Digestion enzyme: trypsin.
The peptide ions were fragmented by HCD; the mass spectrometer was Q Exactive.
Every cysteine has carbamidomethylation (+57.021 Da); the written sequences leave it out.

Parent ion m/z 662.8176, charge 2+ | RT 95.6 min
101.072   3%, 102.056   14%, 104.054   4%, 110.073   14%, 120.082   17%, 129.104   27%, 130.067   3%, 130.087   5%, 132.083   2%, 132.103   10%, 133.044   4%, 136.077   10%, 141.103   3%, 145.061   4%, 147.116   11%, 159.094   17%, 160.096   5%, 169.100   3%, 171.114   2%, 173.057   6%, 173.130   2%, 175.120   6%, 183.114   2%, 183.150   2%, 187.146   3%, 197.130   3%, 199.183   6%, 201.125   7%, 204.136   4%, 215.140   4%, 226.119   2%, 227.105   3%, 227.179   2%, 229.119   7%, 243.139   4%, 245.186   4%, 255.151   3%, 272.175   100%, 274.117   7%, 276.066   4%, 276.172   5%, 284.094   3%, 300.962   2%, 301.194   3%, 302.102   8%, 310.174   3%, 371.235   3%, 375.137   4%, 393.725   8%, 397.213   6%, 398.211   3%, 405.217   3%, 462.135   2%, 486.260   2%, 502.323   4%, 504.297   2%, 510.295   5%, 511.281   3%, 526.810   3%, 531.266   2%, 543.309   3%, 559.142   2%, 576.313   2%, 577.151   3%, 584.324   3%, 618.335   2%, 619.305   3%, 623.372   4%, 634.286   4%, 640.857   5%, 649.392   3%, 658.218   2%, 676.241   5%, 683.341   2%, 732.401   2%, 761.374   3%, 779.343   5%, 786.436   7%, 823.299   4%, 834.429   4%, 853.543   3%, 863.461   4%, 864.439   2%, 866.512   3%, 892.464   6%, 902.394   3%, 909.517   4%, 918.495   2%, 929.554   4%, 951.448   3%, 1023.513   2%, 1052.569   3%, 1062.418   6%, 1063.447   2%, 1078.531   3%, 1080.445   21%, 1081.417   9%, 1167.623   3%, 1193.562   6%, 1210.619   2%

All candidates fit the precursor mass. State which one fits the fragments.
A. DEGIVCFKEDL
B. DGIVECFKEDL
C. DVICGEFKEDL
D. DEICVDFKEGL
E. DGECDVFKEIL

E fits best. Compare the matched b and y ions: 3 for A, 2 for B, 1 for C, 1 for D and 11 for E.

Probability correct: 99%
What each peak is: E immonium (102.056); F immonium (120.082); y1 (132.103); C(cam) immonium (133.044); a2 (145.061); b2 (173.057); y2-H2O (227.179); y2 (245.186); b3-H2O (284.094); b3 (302.102); b4 (462.135); y4 (502.323); b5-H2O (559.142); b5 (577.151); y5 (649.392); b6-H2O (658.218); b6 (676.241); b7 (823.299); y8 (1023.513); b9-H2O (1062.418); b9 (1080.445)